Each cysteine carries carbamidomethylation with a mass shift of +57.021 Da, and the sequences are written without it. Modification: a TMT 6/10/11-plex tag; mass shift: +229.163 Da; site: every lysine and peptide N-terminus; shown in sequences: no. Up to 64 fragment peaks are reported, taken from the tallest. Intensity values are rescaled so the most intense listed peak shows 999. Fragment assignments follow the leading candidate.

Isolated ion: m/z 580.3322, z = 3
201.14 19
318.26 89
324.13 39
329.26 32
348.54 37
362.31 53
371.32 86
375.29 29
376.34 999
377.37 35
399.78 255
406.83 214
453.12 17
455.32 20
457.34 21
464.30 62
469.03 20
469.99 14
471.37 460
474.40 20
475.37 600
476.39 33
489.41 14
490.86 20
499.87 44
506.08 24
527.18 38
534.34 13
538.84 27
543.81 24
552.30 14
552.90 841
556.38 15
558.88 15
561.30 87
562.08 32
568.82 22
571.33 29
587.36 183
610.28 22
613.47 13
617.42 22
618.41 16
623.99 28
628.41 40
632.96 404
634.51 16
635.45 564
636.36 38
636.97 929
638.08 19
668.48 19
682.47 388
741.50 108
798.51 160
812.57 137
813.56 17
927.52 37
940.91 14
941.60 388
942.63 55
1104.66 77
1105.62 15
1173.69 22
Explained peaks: 376.34 -> y1; 552.90 -> b8(2+); 475.37 -> y2; 635.45 -> y3; 471.37 -> b7(2+); 632.96 -> b9(2+); 682.47 -> b10(2+); 941.60 -> b7; 399.78 -> y4(2+); 406.83 -> b6(2+); 798.51 -> y4; 812.57 -> b6; 741.50 -> b5; 318.26 -> y3(2+); 371.32 -> b5(2+); 1104.66 -> b8; 464.30 -> y5(2+); 942.63 -> b7+i; 362.31 -> b5-H2O(2+); 499.87 -> y6(2+); 628.41 -> b4; 636.36 -> y3+i; 927.52 -> y5; 377.37 -> y1+i; 476.39 -> y2+i; 329.26 -> b1; 623.99 -> b9-H2O(2+); 543.81 -> b8-H2O(2+); 617.42 -> y3-H2O; 457.34 -> y2-H2O; 455.32 -> y5-H2O(2+); 490.86 -> y6-H2O(2+); 813.56 -> b6+i; 1105.62 -> b8+i
Peptide candidates:
1. VPTTLAEYCVK (99%)
Calculated mass: 1737.9741 Da; Mass error: +0.4 ppm; Cleavages seen: 8 of 10; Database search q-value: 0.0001; Source protein: Ubiquitin-conjugating enzyme E2 R1 (CDC34, P49427); Taxon: Homo sapiens; Order not shown by the fragments: P2-T4

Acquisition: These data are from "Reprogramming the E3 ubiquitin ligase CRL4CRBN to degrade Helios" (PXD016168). Biological source: Homo sapiens. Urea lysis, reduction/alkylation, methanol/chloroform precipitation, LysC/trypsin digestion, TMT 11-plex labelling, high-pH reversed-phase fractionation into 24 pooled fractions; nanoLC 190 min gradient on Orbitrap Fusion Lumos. Recorded for this sample: run type: fraction series; strain: Jurkat; material: cells; health: T-cell acute lymphoblastic leukemia cell line; time: 4 hours; tmt channels: vehicle (DMSO) x3, ALV1 1 µM, ALV2 1 µM; fraction: 14. The proteins were cleaved with trypsin. Instrument and fragmentation method: Orbitrap Fusion Lumos, CID. Fragments were measured at unit resolution, so match them within 0.5 m/z.